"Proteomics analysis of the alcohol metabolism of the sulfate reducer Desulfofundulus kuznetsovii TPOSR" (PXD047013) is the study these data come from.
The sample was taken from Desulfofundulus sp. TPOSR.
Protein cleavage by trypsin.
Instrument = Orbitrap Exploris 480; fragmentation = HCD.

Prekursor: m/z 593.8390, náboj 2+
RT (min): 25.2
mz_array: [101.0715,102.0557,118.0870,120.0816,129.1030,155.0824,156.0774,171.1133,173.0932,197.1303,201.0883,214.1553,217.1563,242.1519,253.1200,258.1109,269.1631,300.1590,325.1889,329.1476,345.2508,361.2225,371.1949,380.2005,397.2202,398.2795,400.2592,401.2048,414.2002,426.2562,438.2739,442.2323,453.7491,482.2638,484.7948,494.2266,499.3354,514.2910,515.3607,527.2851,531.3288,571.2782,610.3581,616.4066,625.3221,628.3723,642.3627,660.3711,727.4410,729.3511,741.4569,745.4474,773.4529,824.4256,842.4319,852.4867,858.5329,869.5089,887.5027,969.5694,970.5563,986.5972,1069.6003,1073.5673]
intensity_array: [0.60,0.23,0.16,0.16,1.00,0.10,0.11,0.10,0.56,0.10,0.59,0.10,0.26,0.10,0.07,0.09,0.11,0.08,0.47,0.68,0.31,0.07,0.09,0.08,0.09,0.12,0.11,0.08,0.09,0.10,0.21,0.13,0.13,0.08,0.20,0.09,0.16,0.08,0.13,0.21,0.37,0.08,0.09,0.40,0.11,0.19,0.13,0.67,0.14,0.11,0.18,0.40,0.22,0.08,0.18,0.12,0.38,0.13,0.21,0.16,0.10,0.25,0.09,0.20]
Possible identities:
1. AEQLETGLKVV (prob. 0.99)
Modified residues: none | Chemical formula: C52H91N13O18 | Calculated mass: 1185.6605 Da | Precursor error: +2.5 ppm | Explained intensity: 52% | Cleavages seen: 9 of 10 | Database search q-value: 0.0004 | Precursor neutral mass: 1185.663 Da | Order not shown by the fragments: A1-E2
Identified fragments: imm Q 101.0715; imm E 102.0557; y1 118.0870; int. GL 171.1133; a2 173.0932; b2 201.0883; int. QL-CO 214.1553; y2 217.1563; int. QL 242.1519; int. EQ 258.1109; b3 329.1476; y3 345.2508; int. EQL 371.1949; int. GLKV 398.2795; int. TGLK 400.2592; int. LETG 401.2048; b4 442.2323; y9-H2O++ 484.7948; y5 515.3607; b5 571.2782; y6 616.4066; y7-H2O 727.4410; b7 729.3511; y7 745.4474; b8-H2O 824.4256; b8 842.4319; y8 858.5329; y9-NH3 969.5694; y9 986.5972; b10 1069.6003